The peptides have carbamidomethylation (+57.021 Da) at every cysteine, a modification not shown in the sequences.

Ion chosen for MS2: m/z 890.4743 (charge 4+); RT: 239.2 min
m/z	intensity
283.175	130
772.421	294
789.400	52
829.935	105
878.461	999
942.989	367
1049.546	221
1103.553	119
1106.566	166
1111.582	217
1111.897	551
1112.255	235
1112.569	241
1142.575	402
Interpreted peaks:
- y16 2+, 772.421
- y17 2+, 829.935
- y18 2+, 878.461
- y19 2+, 942.989
- y21 2+, 1049.546
- y23 2+, 1142.575
- y33 3+, 1111.582
- b21-NH3 2+, 1106.566
- int(PGK), 283.175
Interpretation: LLPGKPGALEWLGENVEPN[+0.9840]GRVAVDGAVMALASAR (55%)
Precursor neutral mass: 3557.868 Da

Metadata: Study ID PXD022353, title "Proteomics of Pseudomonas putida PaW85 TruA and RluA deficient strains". Source species: Pseudomonas putida KT2440. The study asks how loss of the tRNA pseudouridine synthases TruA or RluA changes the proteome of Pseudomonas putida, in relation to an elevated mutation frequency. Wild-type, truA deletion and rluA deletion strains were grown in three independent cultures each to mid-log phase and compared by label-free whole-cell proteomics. The sample: strain: PaW85 (KT2440 isogenic); material: whole cells; genotype: truA deletion; medium: M9 glucose + casamino acids; time: mid-log phase. enzyme=trypsin. Data acquired on LTQ Orbitrap XL.